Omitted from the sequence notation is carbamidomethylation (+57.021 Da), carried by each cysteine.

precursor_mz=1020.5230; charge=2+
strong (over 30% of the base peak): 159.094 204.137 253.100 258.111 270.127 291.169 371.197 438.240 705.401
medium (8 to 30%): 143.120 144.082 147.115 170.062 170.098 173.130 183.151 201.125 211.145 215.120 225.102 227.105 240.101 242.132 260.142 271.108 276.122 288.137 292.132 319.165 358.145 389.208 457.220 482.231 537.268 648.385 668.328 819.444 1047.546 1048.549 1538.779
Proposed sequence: unassigned
Precursor neutral mass: 2039.031 Da

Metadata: The sample comes from Borreliella burgdorferi. Conditions of this sample: strain: B31; time: stationary phase; method: Q Exactive.